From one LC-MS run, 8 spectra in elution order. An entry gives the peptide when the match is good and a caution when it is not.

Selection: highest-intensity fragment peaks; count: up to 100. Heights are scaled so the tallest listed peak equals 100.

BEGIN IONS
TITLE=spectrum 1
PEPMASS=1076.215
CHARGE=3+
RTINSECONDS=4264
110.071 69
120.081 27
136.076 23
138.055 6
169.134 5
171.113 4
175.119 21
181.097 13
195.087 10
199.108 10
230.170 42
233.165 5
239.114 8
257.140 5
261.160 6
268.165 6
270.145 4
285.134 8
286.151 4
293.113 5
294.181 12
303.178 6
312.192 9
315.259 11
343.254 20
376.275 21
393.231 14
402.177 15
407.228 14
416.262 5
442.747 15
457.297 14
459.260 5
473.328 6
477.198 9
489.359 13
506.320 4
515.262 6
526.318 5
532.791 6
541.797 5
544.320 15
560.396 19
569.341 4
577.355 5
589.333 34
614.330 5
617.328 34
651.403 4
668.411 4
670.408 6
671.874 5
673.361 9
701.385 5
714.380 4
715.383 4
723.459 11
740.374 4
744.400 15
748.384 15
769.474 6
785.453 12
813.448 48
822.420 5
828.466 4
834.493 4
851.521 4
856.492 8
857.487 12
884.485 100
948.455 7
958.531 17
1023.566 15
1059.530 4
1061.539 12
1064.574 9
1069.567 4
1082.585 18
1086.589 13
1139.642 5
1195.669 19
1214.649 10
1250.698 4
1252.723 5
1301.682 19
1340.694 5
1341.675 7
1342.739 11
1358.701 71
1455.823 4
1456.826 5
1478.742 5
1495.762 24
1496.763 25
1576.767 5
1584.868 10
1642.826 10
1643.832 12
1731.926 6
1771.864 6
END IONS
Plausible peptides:
  THYIVGYNLPSYEYLYNLGDQYALK(+229.16), firm, 99%
Elemental formula: C150[13C]4H221N32[15N]O43 | Share of listed intensity explained: 23% | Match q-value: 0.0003 | Neutral mass: 3225.623 Da
Peak annotations: y1 = 376.275; y2 = 489.359; y3 = 560.396; y4 = 723.459; y5 = 851.521; y7 = 1023.566; y9 = 1250.698; b2 = 239.114; b3 = 402.177; b4 = 515.262; b5 = 614.330; b8 = 948.455; b9 = 1061.539; y5-NH3 = 834.493; int PSYE = 477.198; imm(H) = 110.071; imm(Y) = 136.076; cleaved tag = 230.170

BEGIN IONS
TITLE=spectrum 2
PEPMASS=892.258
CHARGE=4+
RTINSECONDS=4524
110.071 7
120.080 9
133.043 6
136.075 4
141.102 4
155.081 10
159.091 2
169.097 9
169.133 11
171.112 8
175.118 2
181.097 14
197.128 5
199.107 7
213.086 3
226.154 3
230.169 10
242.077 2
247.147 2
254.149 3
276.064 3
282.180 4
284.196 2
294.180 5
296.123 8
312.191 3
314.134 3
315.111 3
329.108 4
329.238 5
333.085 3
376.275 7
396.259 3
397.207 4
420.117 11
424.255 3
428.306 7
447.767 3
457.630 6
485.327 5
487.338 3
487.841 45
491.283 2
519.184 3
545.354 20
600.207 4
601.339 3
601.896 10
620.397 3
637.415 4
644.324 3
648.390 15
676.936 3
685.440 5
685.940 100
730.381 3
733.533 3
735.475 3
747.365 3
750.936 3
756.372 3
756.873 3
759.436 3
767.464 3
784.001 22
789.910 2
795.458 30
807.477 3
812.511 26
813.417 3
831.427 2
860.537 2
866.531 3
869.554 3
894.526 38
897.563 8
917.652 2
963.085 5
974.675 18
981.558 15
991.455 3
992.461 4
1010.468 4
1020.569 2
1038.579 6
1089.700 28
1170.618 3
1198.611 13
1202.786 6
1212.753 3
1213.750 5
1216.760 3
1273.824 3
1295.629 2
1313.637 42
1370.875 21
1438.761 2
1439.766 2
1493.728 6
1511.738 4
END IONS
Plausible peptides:
  (+229.16)-VVGYFVSGC(+57.02)DPTIM(+15.99)GIGPVPAIN(+0.98)GALK(+229.16)K(+229.16) selected as M+1, good, 90%
Elemental formula: C154[13C]12H269N34[15N]3O44S2 | Share of listed intensity explained: 85% | Neutral mass: 3565.003 Da (M+1 peak)
Peak annotations: y1 = 376.275; y2 = 733.533; y4 = 917.652; y5 = 974.675; y5(2+) = 487.841; y6 = 1089.700; y6(2+) = 545.354; y7 = 1202.786; y7(2+) = 601.896; y8 = 1273.824; y8(2+) = 637.415; y9 = 1370.875; y9(2+) = 685.940; y9(3+) = 457.630; y10(2+) = 735.475; y11(2+) = 784.001; y12(2+) = 812.511; y14(2+) = 897.563; b1 = 329.238; b2 = 428.306; b3 = 485.327; b4 = 648.390; b5 = 795.458; b6 = 894.526; b7 = 981.558; b8 = 1038.579; b9 = 1198.611; b10 = 1313.637; b12 = 1511.738; y13-NH3(2+) = 860.537; b8-H2O = 1020.569; b10-H2O = 1295.629; b12-H2O = 1493.728; a4 = 620.397; a5 = 767.464; a6 = 866.531; a9 = 1170.618; int PA-CO = 141.102; int GP = 155.081; int PA = 169.097; int PV-CO = 169.133; int GI = 171.112; int PT-H2O = 181.097; int PV = 197.128; int PT = 199.107; int DP = 213.086; int GPV = 254.149; int C(+57.02)D = 276.064; int PAI = 282.180; int PVP = 294.180; int DPT-H2O = 296.123; int PTI = 312.191; int DPT = 314.134; int GC(+57.02)D = 333.085; int PAIN(+0.98) = 397.207; int SGC(+57.02)D = 420.117; imm(F) = 120.080; imm(C(cam)) = 133.043; imm(Y) = 136.075; cleaved tag = 230.169

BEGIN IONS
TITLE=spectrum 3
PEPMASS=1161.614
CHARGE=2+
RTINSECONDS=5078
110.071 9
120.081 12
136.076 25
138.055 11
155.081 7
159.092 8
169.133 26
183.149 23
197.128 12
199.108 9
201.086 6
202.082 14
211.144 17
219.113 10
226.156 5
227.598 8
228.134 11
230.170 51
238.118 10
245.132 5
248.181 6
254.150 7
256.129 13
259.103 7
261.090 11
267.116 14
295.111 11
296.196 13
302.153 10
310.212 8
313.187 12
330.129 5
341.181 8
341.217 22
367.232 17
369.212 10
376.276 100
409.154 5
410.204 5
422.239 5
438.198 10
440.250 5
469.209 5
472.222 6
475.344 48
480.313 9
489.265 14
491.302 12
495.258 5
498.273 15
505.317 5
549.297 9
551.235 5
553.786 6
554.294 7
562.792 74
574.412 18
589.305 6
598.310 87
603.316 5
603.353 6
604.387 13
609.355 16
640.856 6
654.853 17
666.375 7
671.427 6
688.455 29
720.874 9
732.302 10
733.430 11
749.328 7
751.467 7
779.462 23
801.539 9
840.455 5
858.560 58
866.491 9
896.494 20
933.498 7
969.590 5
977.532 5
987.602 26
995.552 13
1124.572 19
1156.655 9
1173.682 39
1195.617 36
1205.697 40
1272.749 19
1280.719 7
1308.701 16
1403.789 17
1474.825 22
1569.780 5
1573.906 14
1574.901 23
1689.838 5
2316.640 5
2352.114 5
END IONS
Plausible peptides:
  YMNSGPVVAMVWEGLNVVK(+229.16), firm, 99%
Elemental formula: C103[13C]4H169N24[15N]O28S2 | Share of listed intensity explained: 44% | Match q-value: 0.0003 | Neutral mass: 2321.213 Da
Peak annotations: y1 = 376.276; y2 = 475.344; y3 = 574.412; y4 = 688.455; y5 = 801.539; y6 = 858.560; y7 = 987.602; y8 = 1173.682; y9 = 1272.749; y10 = 1403.789; y11 = 1474.825; y12 = 1573.906; b2 = 295.111; b3 = 409.154; b7 = 749.328; y4-NH3 = 671.427; y7-H2O = 969.590; y8-NH3 = 1156.655; b7-NH3 = 732.302; a2 = 267.116; int GPV = 254.150; int NSG = 259.103; int PVV = 296.196; int VAM = 302.153; int NVV = 313.187; int SGPV = 341.181; int PVVA = 367.232; int VWEG = 472.222; int PVVAM = 498.273; imm(Y) = 136.076; imm(W) = 159.092; cleaved tag = 230.170; y12 iso1 = 1574.901

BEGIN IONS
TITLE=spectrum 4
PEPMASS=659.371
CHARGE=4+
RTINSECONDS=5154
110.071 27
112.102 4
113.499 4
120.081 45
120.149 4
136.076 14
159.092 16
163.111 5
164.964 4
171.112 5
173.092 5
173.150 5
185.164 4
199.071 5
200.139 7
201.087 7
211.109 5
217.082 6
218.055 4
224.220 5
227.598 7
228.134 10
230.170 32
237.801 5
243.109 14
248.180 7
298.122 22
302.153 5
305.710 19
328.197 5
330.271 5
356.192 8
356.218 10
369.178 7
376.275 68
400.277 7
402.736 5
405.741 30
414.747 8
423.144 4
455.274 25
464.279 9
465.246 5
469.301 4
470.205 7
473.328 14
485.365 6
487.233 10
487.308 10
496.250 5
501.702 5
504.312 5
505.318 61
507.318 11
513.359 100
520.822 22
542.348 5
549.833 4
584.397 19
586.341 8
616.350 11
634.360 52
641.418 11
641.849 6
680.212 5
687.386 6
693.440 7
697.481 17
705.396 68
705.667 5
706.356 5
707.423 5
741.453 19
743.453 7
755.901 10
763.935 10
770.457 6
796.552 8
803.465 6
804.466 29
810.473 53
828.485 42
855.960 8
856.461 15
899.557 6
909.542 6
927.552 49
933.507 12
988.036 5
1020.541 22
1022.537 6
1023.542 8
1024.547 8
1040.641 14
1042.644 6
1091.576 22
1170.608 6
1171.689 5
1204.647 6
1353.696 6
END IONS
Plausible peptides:
  (+229.16)-LGIPMSVLM(+15.99)GANIASEVAEEK(+229.16) selected as M+1, good, 85%
Elemental formula: C109[13C]8H199N25[15N]2O36S2 | Share of listed intensity explained: 55% | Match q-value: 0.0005 | Neutral mass: 2633.455 Da (M+1 peak)
Peak annotations: y1 = 376.275; y2 = 505.318; y3 = 634.360; y4 = 705.396; y5 = 804.466; y5(2+) = 402.736; y6 = 933.507; y7 = 1020.541; y8 = 1091.576; b2 = 400.277; b3 = 513.359; b5 = 741.453; b6 = 828.485; b7 = 927.552; b8 = 1040.641; y2-H2O = 487.308; y3-H2O = 616.350; y4-H2O = 687.386; b6-H2O = 810.473; b7-H2O = 909.542; a3 = 485.365; a7 = 899.557; int GI = 171.112; int AE-CO = 173.092; int SE-H2O = 199.071; int NI-CO = 200.139; int AE = 201.087; int SE = 217.082; int NI = 228.134; int GAN = 243.109; int GANI = 356.192; cleaved tag = 230.170

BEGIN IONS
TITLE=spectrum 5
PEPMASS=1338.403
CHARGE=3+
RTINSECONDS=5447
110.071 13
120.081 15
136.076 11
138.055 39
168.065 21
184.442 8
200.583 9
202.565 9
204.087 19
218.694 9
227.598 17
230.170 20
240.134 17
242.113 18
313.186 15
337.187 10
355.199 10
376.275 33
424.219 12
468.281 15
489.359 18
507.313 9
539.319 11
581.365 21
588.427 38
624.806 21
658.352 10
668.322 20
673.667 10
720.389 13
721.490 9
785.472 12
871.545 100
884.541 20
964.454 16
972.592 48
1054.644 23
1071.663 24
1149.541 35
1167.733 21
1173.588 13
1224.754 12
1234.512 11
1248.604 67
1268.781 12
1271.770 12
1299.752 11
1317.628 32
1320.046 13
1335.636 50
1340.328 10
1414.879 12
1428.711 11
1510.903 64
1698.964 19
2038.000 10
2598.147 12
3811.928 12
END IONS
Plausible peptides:
  (+229.16)-ASFANEDGQVSP(+15.99)GSLLLAGAIAGMPAASLVTPADVIK(+229.16), fair, 70%
  (+229.16)-ASFANEDGQVSPGSLLLAGAIAGM(+15.99)PAASLVTPADVIK(+229.16), speculative, 20%
The fragments leave the site open.
Neutral mass: 4012.187 Da
Peak annotations (top candidate): y1 = 376.275; y2 = 489.359; y3 = 588.427; y6 = 871.545; y7 = 972.592; y8 = 1071.663; y10 = 1271.770; y13 = 1510.903; y15 = 1698.964; b5 = 720.389; b7 = 964.454; b9 = 1149.541; b10 = 1248.604; b11 = 1335.636; b11-H2O = 1317.628; a3 = 507.313; int PAA = 240.134; int LAGA = 313.186; int PAASLV = 539.319; imm(F) = 120.081; cleaved tag = 230.170

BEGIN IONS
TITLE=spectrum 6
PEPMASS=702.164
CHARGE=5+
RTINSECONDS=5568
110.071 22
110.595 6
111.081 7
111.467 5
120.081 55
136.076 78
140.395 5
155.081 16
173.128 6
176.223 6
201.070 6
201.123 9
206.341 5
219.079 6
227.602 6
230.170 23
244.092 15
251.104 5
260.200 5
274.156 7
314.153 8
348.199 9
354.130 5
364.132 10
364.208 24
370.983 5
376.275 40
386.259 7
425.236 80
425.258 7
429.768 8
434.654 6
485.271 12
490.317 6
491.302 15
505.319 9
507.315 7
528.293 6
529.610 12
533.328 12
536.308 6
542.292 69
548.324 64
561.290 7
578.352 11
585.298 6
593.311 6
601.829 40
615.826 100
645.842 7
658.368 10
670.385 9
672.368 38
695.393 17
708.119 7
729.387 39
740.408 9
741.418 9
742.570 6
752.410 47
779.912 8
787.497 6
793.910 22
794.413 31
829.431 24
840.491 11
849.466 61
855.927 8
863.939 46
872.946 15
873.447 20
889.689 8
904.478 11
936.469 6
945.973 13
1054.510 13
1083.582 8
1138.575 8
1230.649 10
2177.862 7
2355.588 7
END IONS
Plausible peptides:
  (+229.16)-GVFHGIENFINEASYM(+15.99)SILGMTPGFGDK(+229.16) selected as M+1, fair, 80%
  (+229.16)-GVFHGIENFINEASYMSILGM(+15.99)TPGFGDK(+229.16) selected as M+1, speculative, 10%
The fragments leave the site open.
Neutral mass: 3505.784 Da (M+1 peak)
Peak annotations (top candidate): y1 = 376.275; y2 = 491.302; y3 = 548.324; y4 = 695.393; y4(2+) = 348.199; y5 = 752.410; y6 = 849.466; y6(2+) = 425.236; y9 = 1138.575; b2 = 386.259; b3 = 533.328; b4 = 670.385; b5(2+) = 364.208; b6 = 840.491; b7(2+) = 485.271; b8 = 1083.582; b8(2+) = 542.292; b9 = 1230.649; b9(2+) = 615.826; b10(2+) = 672.368; b11(2+) = 729.387; b12(2+) = 793.910; b13(2+) = 829.431; b14(2+) = 872.946; b14-H2O(2+) = 863.939; b15-NH3(2+) = 945.973; int PG = 155.081; int SI-CO = 173.128; int SI = 201.123; int EN = 244.092; int SY = 251.104; imm(H) = 110.071; imm(F) = 120.081; imm(Y) = 136.076; cleaved tag = 230.170; b12(2+) iso1 = 794.413; b14(2+) iso1 = 873.447

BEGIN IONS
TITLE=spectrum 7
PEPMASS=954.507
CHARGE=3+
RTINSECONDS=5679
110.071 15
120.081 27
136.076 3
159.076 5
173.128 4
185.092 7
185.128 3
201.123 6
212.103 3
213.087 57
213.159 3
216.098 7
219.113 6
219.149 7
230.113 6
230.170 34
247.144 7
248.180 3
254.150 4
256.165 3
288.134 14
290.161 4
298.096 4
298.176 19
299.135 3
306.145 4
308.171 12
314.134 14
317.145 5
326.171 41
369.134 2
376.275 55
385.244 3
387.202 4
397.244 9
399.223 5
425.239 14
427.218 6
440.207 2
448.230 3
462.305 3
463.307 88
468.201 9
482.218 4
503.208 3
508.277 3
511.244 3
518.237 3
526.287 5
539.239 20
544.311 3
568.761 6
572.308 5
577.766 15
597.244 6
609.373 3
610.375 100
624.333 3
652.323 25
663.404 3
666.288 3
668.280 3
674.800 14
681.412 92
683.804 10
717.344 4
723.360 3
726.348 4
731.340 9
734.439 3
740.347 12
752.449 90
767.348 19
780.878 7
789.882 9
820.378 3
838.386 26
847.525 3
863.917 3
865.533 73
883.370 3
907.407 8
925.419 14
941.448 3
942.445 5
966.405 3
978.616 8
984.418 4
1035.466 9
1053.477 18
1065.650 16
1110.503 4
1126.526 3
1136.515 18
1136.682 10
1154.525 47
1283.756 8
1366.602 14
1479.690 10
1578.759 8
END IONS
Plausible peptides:
  GIHC(+57.02)AIDASQTPDIVFASILAAFSK(+229.16), firm, 99%
Elemental formula: C126[13C]4H206N31[15N]O38S | Share of listed intensity explained: 92% | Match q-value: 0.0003 | Neutral mass: 2860.499 Da
Peak annotations: y1 = 376.275; y2 = 463.307; y3 = 610.375; y4 = 681.412; y5 = 752.449; y6 = 865.533; y7 = 978.616; y8 = 1065.650; y9 = 1136.682; y10 = 1283.756; b3 = 308.171; b4 = 468.201; b5 = 539.239; b6 = 652.323; b7 = 767.348; b8 = 838.386; b9 = 925.419; b10 = 1053.477; b11 = 1154.525; b11(2+) = 577.766; b13 = 1366.602; b13(2+) = 683.804; b14 = 1479.690; b14(2+) = 740.347; b15 = 1578.759; b15(2+) = 789.882; b18(2+) = 942.445; y4-H2O = 663.404; y5-H2O = 734.439; y6-H2O = 847.525; b3-H2O = 290.161; b8-H2O = 820.378; b9-H2O = 907.407; b10-H2O = 1035.466; b10-H2O(2+) = 518.237; b11-H2O = 1136.515; b11-H2O(2+) = 568.761; b13-H2O(2+) = 674.800; b14-H2O(2+) = 731.340; b15-H2O(2+) = 780.878; a4 = 440.207; a5 = 511.244; a11 = 1126.526; int AS = 159.076; int SI-CO = 173.128; int PD-CO = 185.092; int AI = 185.128; int SI = 201.123; int QT-H2O = 212.103; int PD = 213.087; int IV = 213.159; int SQ = 216.098; int FA = 219.113; int VF-CO = 219.149; int QT = 230.113; int VF = 247.144; int LAA = 256.165; int FAS-H2O = 288.134; int HC(+57.02) = 298.096; int SQT-H2O = 299.135; int FAS = 306.145; int TPD = 314.134; int SQT = 317.145; int PDI = 326.171; int HC(+57.02)A = 369.134; int ASIL = 385.244; int PDIV = 425.239; int TPDI = 427.218; int IHC(+57.02)A = 482.218; int PDIVF = 572.308; imm(H) = 110.071; imm(F) = 120.081; cleaved tag = 230.170

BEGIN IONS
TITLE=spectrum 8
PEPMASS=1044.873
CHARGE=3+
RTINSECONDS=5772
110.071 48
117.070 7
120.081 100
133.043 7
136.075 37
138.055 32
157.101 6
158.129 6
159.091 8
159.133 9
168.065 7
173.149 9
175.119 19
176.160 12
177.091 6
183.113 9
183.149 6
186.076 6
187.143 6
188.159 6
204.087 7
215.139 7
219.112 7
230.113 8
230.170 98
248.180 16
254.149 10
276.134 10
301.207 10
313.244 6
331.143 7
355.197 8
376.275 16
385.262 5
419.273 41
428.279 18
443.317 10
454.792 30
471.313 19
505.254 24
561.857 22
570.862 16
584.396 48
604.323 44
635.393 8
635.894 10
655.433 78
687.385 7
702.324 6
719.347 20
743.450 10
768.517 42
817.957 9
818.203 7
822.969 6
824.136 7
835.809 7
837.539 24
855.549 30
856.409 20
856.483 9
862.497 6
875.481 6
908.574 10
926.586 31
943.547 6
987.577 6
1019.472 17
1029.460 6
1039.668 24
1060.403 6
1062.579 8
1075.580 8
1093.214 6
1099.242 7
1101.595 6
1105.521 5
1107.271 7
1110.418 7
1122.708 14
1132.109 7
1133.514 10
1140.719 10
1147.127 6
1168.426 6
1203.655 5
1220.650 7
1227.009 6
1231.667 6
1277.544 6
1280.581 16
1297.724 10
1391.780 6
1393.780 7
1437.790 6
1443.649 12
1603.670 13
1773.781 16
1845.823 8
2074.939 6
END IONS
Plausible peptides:
  (+229.16)-AGLLALSALTFAGLC(+57.02)YFNYHDVGIC(+57.02)R selected as M+1, firm, 99%
Elemental formula: C140[13C]4H220N35[15N]O38S2 | Share of listed intensity explained: 61% | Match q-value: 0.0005 | Neutral mass: 3131.597 Da (M+1 peak)
Peak annotations: y1 = 175.119; y4 = 505.254; y5 = 604.323; y6 = 719.347; y7 = 856.409; y8 = 1019.472; y9 = 1133.514; y10 = 1280.581; y11 = 1443.649; y12 = 1603.670; y14 = 1773.781; b1 = 301.207; b3 = 471.313; b4 = 584.396; b5 = 655.433; b6 = 768.517; b7 = 855.549; b8 = 926.586; b9 = 1039.668; b10 = 1140.719; y6-NH3 = 702.324; y17-H2O = 2074.939; b7-H2O = 837.539; b8-H2O = 908.574; b10-H2O = 1122.708; a3 = 443.317; int LT-CO = 187.143; int LT = 215.139; int FA = 219.112; int FAG = 276.134; int GLC(+57.02) = 331.143; imm(H) = 110.071; imm(F) = 120.081; imm(C(cam)) = 133.043; imm(Y) = 136.075; cleaved tag = 230.170

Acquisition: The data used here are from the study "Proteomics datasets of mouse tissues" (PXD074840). Species: Mus musculus. Conditions of this sample: strain: C57BL/6N; sex: male and female mixed in TMT set. Protease: trypsin. Acquired on Orbitrap Exploris 240 with HCD.